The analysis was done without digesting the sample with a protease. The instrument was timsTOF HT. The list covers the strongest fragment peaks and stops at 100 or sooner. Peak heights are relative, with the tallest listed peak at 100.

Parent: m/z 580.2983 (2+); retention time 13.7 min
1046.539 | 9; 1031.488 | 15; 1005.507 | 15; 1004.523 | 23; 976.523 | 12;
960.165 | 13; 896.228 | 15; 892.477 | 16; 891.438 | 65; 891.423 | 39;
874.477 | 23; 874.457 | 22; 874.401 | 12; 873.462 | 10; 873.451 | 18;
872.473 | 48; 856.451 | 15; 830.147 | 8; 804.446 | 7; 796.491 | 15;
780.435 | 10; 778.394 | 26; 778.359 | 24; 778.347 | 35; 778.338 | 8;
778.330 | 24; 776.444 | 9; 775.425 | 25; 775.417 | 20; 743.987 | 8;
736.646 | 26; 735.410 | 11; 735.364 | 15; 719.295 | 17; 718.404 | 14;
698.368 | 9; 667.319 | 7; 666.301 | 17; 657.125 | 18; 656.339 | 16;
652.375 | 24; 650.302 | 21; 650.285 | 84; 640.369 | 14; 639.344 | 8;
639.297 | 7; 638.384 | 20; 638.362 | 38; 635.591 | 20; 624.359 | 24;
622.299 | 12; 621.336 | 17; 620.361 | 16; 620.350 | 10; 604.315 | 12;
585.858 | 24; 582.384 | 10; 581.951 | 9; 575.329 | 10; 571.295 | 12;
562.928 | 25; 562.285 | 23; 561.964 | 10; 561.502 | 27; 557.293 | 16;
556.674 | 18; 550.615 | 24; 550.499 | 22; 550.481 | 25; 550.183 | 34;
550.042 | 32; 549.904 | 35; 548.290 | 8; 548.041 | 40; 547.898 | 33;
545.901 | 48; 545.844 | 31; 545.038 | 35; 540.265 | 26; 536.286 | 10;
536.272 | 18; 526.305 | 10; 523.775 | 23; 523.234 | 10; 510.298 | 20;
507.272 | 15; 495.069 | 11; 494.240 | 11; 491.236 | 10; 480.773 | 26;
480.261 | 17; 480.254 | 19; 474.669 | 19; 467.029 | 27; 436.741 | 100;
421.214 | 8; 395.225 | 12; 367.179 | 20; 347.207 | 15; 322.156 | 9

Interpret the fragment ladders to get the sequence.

In neutral form, the 2+ precursor at m/z 580.2983 has a mass of 1158.582 Da.

We read the y series from the C-terminus, starting from water plus a proton (19.018):
y? 510.298: +491.280 = unidentified residues
y? 638.362: +128.064 = Q
y? 775.417: +137.055 = H
y? 872.473: +97.056 = P
y? 1046.539: +174.066 = a gap that could be A + C, or S + S
Step from the final y ion to the whole peptide (MH+): 113.05 = A with the terminal +42.01

Start at 1.007 (a proton) and follow the b series from the N-terminus:
b? 650.285: +649.278 = unidentified residues
b? 778.347: +128.062 = Q
b? 891.438: +113.091 = L/I
b? 1004.523: +113.085 = L/I
Remainder from the last b ion to MH+ minus water: 137.06 = H

Combined: [Acetyl]-A[174.066 Da]PHQQLLH. These steps give only the mass of each gap. L stands for leucine or isoleucine, which have the same mass.

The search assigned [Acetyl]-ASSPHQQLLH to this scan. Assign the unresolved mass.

- SS: calculated 174.064, observed 174.066
Peptide mass: 1158.578 Da (calculated).

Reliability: very strong
Assignments: y4 at 510.298 | y5 at 638.362 | y6 at 775.417 | y7 at 872.473 | y7++ at 436.741 | y8++ at 480.254 | y9 at 1046.539 | y9++ at 523.775 | b6 at 650.285 | b7 at 778.347 | b8 at 891.438 | b9 at 1004.523 | y5-NH3 at 621.336 | b8-NH3 at 874.401 | b9-NH3++ at 494.240 | a9 at 976.523 | p-H2O++ at 571.295 | int. PHQQ at 491.236 | int. PHQQL at 604.315